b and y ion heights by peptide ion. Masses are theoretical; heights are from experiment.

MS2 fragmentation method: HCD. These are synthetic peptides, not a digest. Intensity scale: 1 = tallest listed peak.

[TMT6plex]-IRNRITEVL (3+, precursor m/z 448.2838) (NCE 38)
• 556.841,1.00 b7 2+
• 132.102,0.64 y1
• 385.253,0.16 b4 2+
• 492.319,0.14 b6 2+
• 231.170,0.10 y2
• 250.181,0.09 b2 2+
• 606.375,0.09 b8 2+
• 343.254,0.05 b1
• 441.795,0.05 b5 2+
• 730.446,0.04 y6
• 844.489,0.04 y7
• 307.203,0.02 b3 2+
• 499.355,0.02 b2
• 613.398,0.02 b3

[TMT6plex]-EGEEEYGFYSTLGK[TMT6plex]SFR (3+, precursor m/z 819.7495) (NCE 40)
• 803.362,1.00 b5
• 1023.447,0.91 b7
• 674.319,0.54 b4
• 545.277,0.42 b3
• 175.119,0.38 y1
• 1124.662,0.36 y8
• 359.213,0.34 b1
• 1170.515,0.33 b8
• 966.425,0.28 b6
• 823.499,0.25 y5
• 1287.726,0.22 y9
• 1037.630,0.17 y7
• 936.583,0.16 y6
• 1491.816,0.16 y11
• 409.219,0.12 y3
• 416.234,0.12 b2
• 1142.065,0.11 b16 2+
• 644.367,0.10 y9 2+
• 827.943,0.10 y12 2+
• 562.835,0.09 y8 2+
• 746.411,0.09 y11 2+
• 322.187,0.08 y2
• 412.253,0.07 y5 2+
• 717.901,0.07 y10 2+
• 1050.018,0.07 y16 2+
• 1333.579,0.07 b9
• 1654.879,0.07 y12
• 468.795,0.06 y6 2+
• 519.319,0.06 y7 2+
• 892.464,0.06 y13 2+
• 1434.794,0.06 y10
• 956.986,0.05 y14 2+
• 766.477,0.04 y4
• 1420.611,0.03 b10
• 383.742,0.02 y4 2+
• 1025.015,0.02 b14 2+
• 1521.658,0.02 b11
• 1783.922,0.01 y13

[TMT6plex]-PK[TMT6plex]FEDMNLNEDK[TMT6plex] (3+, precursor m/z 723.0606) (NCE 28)
• 538.313,1.00 b5 2+
• 660.855,0.75 b7 2+
• 376.276,0.50 y1
• 734.388,0.50 y4
• 774.418,0.25 b9 2+
• 896.453,0.25 b11 2+

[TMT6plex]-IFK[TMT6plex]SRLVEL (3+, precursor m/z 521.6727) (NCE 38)
• 537.348,1.00 y7 2+
• 343.254,0.45 b1
• 424.294,0.35 b3 2+
• 610.882,0.34 y8 2+
• 132.102,0.20 y1
• 467.810,0.16 b4 2+
• 716.458,0.09 b8 2+
• 490.323,0.04 b2
• 261.145,0.03 y2
• 545.860,0.03 b5 2+
• 360.213,0.02 y3
• 602.403,0.02 b6 2+
• 651.937,0.02 b7 2+
• 1220.756,0.02 y8

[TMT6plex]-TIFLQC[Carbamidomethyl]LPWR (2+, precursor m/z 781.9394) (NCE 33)
• 331.218,1.00 b1
• 1119.577,0.92 y8
• 1105.628,0.81 b7
• 444.302,0.80 b2
• 992.544,0.80 b6
• 1232.661,0.72 y9
• 591.370,0.68 b3
• 458.251,0.60 y3
• 175.119,0.57 y1
• 704.454,0.52 b4
• 832.513,0.50 b5
• 972.508,0.49 y7
• 859.424,0.44 y6
• 731.366,0.30 y5
• 1388.760,0.17 b9
• 571.335,0.15 y4

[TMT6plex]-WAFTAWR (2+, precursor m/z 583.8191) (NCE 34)
• 175.119,1.00 y1
• 806.440,0.94 b5
• 735.403,0.73 b4
• 751.389,0.63 y6
• 487.287,0.42 b2
• 634.355,0.41 b3
• 416.250,0.40 b1
• 992.519,0.24 b6
• 680.352,0.21 y5
• 533.283,0.11 y4
• 361.198,0.09 y2
• 432.235,0.08 y3

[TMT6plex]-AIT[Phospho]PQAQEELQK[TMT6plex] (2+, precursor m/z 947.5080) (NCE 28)
• 1299.711,1.00 y9
• 414.291,0.21 b2
• 301.207,0.19 b1
• 376.276,0.17 y1
• 595.305,0.11 b3
• 617.418,0.10 y3
• 1074.599,0.09 y7
• 504.334,0.08 y2
• 746.461,0.06 y4
• 820.417,0.06 b5
• 875.504,0.06 y5
• 1003.562,0.06 y6
• 650.359,0.04 y9 2+
• 891.454,0.04 b6
• 1019.512,0.03 b7
• 1148.555,0.03 b8
• 1202.658,0.02 y8
• 1277.598,0.02 b9
• 1390.682,0.02 b10
• 1480.725,0.02 y10
• 1518.740,0.02 b11